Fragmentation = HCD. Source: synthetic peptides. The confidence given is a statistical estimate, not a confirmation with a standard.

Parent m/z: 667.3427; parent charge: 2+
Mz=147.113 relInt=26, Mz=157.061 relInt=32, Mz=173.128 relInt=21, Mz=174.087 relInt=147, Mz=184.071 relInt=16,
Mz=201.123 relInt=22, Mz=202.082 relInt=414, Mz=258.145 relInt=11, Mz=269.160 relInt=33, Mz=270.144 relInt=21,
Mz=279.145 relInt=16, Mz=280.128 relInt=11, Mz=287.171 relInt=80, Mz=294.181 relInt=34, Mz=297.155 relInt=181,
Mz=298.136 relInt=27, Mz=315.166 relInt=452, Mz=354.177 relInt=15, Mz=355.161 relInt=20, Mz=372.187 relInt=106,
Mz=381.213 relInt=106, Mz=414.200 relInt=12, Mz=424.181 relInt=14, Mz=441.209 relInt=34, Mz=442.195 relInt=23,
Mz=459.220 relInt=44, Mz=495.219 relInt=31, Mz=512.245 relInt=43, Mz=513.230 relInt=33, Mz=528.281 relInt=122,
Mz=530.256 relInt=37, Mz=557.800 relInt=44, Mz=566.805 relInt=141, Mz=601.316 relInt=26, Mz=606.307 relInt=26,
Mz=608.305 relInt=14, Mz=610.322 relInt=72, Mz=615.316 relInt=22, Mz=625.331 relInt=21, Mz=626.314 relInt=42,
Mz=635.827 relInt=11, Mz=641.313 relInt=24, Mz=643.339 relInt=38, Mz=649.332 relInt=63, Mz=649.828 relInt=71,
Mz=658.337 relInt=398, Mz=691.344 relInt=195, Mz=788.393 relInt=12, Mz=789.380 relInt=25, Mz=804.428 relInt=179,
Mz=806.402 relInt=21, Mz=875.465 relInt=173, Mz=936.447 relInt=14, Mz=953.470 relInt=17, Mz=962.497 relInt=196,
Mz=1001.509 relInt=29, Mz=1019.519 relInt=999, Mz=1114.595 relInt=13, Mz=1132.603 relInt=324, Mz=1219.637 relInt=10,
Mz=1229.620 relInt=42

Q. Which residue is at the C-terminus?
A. It is lysine (K).

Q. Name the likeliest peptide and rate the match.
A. NSLGSALYFSFK (very high, 99%)

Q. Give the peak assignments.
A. y9 = 1019.519 | b3 = 315.166 | b2 = 202.082 | prec-H2O^2+ = 658.337 | y10 = 1132.603 | y8 = 962.497 | y5 = 691.344 | b3-H2O = 297.155 | y6 = 804.428 | y7 = 875.465 | a2 = 174.087 | y10^2+ = 566.805 | y4 = 528.281 | b4 = 372.187 | y3 = 381.213 | a3 = 287.171 | y11^2+ = 610.322 | b5 = 459.220 | y10-H2O^2+ = 557.800 | b6-H2O = 512.245 | b7-NH3 = 626.314 | b7 = 643.339 | b6 = 530.256 | y2 = 294.181 | b5-H2O = 441.209 | b6-NH3 = 513.230 | y9-H2O = 1001.509 | b3-NH3 = 298.136 | y11-H2O^2+ = 601.316 | y1 = 147.113 | b8-NH3 = 789.380 | b5-NH3 = 442.195 | internal SL = 201.123 | b8 = 806.402 | internal SL-CO = 173.128 | b7-H2O = 625.331 | b4-NH3 = 355.161 | b9 = 953.470 | b2-H2O = 184.071 | b4-H2O = 354.177 | b9-NH3 = 936.447 | y10-H2O = 1114.595 | b8-H2O = 788.393 | internal SLG = 258.145 | y11 = 1219.637